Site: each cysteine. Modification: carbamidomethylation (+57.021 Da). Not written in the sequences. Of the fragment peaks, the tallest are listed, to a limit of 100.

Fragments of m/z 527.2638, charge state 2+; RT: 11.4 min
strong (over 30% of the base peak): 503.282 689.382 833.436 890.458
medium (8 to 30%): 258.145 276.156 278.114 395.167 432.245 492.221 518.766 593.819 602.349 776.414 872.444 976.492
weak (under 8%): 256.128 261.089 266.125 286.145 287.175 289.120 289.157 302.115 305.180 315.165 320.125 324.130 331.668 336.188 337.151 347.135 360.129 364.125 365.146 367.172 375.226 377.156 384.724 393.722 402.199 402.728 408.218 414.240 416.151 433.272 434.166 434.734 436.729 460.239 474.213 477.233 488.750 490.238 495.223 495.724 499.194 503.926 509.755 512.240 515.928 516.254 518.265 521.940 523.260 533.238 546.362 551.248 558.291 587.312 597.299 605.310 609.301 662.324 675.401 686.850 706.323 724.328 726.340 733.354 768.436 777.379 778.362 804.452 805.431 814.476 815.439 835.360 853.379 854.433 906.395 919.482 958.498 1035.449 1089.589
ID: YGGSSVAGVEK [99%]
Monoisotopic mass: 1052.5138 Da; Precursor mass error: -0.8 ppm; Protein match: Aspartokinase (MXAN_4877, Q1D2T9); Location: 8-18; Species: Myxococcus xanthus
Fragment ions: 258.145 is y2-H2O, 276.156 is y2, 278.114 is b3, 315.165 is int(SVAG), 336.188 is y7-H2O^2, 337.151 is a4, 347.135 is b4-H2O, 365.146 is b4, 375.226 is y3, 408.218 is y9-H2O^2, 432.245 is y4, 434.166 is b5-H2O, 436.729 is y10-H2O^2, 503.282 is y5, 533.238 is b6-H2O, 551.248 is b6, 602.349 is y6, 689.382 is y7, 776.414 is y8, 833.436 is y9, 872.444 is y10-H2O, 890.458 is y10
Apparently also in the isolation window: AHGEPLGDEEIKGTK, 3+, precursor 527.60. Ions: 266.125 is b3, 305.180 is y3, 395.167 is b4, 492.221 is b5, 546.362 is y5, 662.324 is b7, 675.401 is y6, 906.395 is b9, 976.492 is y9

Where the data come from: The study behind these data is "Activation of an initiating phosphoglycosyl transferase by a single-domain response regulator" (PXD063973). Material from Myxococcus xanthus DK 1622 was analysed. The study asks how the phosphorylated single-domain response regulator EpsW activates exopolysaccharide biosynthesis in Myxococcus xanthus. It compares whole-cell proteomes of an epsW deletion mutant and wild type, and uses MiniTurbo proximity labelling (mTurbo-EpsW versus an sfGFP-mTurbo control) in wild type, difE and difD difG mutant backgrounds to find EpsW interaction partners. Recorded for this sample: strain: DK1622 background; material: cells. The protein sample was treated with trypsin for digestion. Precursors were fragmented using HCD; instrument: Orbitrap Exploris 480.